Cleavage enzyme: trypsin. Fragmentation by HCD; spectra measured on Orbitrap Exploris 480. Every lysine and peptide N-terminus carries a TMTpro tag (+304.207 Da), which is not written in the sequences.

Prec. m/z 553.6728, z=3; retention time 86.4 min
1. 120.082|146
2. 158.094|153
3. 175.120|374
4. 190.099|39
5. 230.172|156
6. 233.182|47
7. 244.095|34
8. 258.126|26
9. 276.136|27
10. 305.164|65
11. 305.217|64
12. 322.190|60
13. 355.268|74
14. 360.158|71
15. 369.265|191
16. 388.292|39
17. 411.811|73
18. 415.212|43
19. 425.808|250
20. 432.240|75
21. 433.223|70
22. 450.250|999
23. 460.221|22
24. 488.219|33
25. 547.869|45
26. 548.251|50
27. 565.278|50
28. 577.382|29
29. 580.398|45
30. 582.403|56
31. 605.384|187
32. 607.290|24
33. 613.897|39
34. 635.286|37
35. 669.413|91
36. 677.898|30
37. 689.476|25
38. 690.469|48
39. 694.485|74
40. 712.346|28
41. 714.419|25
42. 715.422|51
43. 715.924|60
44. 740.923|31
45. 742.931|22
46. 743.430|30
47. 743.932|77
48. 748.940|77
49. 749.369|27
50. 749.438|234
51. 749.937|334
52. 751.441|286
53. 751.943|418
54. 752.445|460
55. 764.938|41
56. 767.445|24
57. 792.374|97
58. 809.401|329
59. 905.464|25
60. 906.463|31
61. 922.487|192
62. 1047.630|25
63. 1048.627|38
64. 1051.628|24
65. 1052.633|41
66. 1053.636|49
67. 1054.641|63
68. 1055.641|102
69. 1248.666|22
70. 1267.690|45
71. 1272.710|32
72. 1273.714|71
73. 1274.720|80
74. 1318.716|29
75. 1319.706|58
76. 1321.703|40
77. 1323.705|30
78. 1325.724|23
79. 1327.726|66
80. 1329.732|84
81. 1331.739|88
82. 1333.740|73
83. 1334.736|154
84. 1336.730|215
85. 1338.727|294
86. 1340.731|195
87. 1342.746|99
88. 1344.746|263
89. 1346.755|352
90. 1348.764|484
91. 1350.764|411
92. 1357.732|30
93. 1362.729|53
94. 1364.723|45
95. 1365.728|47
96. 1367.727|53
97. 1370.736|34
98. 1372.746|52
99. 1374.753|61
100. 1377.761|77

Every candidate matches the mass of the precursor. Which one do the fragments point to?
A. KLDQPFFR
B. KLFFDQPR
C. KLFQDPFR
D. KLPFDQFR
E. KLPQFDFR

Answer D: KLPFDQFR. The number of matched b and y ions is 8 for A, 6 for B, 8 for C, 12 for D and 9 for E.

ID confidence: 99%
Marked peaks: 120.082 imm(F); 158.094 y1-NH3; 175.120 y1; 305.164 y2-NH3; 305.217 whole tag; 322.190 y2; 360.158 int PFD; 369.265 b1++; 425.808 b2++; 432.240 y3-H2O; 433.223 y3-NH3; 450.250 y3; 488.219 int PFDQ; 547.869 b4++; 548.251 y4-NH3; 565.278 y4; 605.384 b5++; 635.286 int PFDQF; 669.413 b6++; 712.346 y5; 792.374 y6-NH3; 809.401 y6; 905.464 y7-NH3; 922.487 y7